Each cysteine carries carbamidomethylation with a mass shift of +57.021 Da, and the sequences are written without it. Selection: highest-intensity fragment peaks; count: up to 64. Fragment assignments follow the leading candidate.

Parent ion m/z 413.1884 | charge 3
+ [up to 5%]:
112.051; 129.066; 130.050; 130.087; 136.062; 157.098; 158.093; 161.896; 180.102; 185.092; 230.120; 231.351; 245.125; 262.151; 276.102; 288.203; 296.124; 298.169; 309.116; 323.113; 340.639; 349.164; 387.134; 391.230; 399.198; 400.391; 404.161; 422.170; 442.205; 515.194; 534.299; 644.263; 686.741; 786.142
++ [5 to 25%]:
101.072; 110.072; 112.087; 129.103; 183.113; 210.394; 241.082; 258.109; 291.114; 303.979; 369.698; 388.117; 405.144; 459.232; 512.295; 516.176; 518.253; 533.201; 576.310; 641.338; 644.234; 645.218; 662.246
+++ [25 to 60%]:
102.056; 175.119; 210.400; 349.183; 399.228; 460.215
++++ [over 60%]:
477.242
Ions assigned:
* 175.119 = y1 +R
* 262.151 = y2 +S
* 349.183 = y3 +S
* 477.242 = y4 +Q
* 576.310 = y5 +V
* 258.109 = b2 +QE
* 405.144 = b3 +M[Oxidation]
* 533.201 = b4 +Q
* 662.246 = b5 +E
* 158.093 = y1-NH3
* 245.125 = y2-NH3
* 459.232 = y4-H2O
* 460.215 = y4-NH3
* 230.120 = y4-H2O 2+
* 241.082 = b2-NH3
* 387.134 = b3-H2O
* 388.117 = b3-NH3
* 515.194 = b4-H2O
* 516.176 = b4-NH3
* 644.234 = b5-H2O
* 645.218 = b5-NH3
* 101.072 = a1
* 276.102 = internal-M[Oxidation]Q
* 102.056 = E immonium
* 112.087 = R-NH3 immonium
Likeliest peptide: QEM[Oxidation]QEVQSSR 0.99
Modified residues: oxidation on M3 | Molecular formula: C47H80N16O21S | Mass error: +2.3 ppm | Intensity explained: 60% | Bonds covered: 8 of 9 | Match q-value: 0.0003 | Protein: Heterogeneous nuclear ribonucleoproteins A2/B1 (Hnrnpa2b1, O88569) | Species: Mus musculus

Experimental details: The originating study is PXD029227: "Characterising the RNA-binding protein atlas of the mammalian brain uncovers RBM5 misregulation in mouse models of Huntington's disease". Sample from Mus musculus. Brain hemispheres were dissociated to single cells, UV254-cross-linked or not, lysed in GndHCl and LysC-digested. Lysates were pre-cleared with empty beads (some samples), pulled down with oligo(dT), RNase-treated and trypsin-digested. Peptides were desalted on SCX/C18 StageTips and run by nanoLC-MS/MS on a Q Exactive HF with HCD DDA top12. Recorded for this sample: material: brain hemisphere dissociated cells; genotype: wild type (R6/2 littermate); treatment: UV cross-linked (254 nm); extract: oligo(dT) pull-down of RNA-bound peptides; method: Q Exactive HF, C18 nanoLC, DDA. The digesting enzyme was trypsin. These are HCD spectra.